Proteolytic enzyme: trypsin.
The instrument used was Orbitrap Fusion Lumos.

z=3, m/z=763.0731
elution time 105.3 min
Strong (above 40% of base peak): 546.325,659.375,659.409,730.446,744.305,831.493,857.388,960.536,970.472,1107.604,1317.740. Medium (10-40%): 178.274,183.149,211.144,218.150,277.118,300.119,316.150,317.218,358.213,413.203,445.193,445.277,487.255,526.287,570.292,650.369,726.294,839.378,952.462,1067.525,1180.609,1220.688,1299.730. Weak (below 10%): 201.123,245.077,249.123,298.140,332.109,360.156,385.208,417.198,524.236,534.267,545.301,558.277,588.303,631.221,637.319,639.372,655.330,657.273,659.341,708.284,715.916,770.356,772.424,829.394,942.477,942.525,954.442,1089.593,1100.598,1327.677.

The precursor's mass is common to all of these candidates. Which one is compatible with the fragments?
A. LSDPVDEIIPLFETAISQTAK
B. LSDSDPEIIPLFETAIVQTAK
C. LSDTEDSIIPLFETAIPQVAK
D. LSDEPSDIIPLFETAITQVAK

Selected: D, LSDEPSDIIPLFETAITQVAK. Count the b and y ions that match: 4 for A, 19 for B, 6 for C and 22 for D.

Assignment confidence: near certain
Marked peaks: 183.149 (internal IP-28), 201.123 (b2), 211.144 (internal IP), 218.150 (y2), 245.077 (internal DE), 249.123 (internal FE-28), 277.118 (internal FE), 298.140 (b3-18), 300.119 (internal PSD), 316.150 (b3), 317.218 (y3), 332.109 (internal SDE), 358.213 (internal PLF), 413.203 (internal PSDI), 417.198 (a4), 445.193 (b4), 445.277 (y4), 487.255 (internal PLFE), 524.236 (b5-18), 526.287 (internal PSDII), 545.301 (y10-18^2), 546.325 (y5), 588.303 (internal PLFET), 650.369 (y12-18^2), 659.341 (internal PLFETA), 659.375 (y12^2), 659.409 (y6), 715.916 (y13^2), 726.294 (b7-18), 730.446 (y7), 744.305 (b7), 829.394 (a8), 831.493 (y8), 839.378 (b8-18), 857.388 (b8), 942.477 (a9), 942.525 (y9-18), 952.462 (b9-18), 960.536 (y9), 970.472 (b9), 1067.525 (b10), 1089.593 (y10-18), 1107.604 (y10), 1180.609 (b11), 1220.688 (y11), 1299.730 (y12-18), 1317.740 (y12), 1327.677 (b12)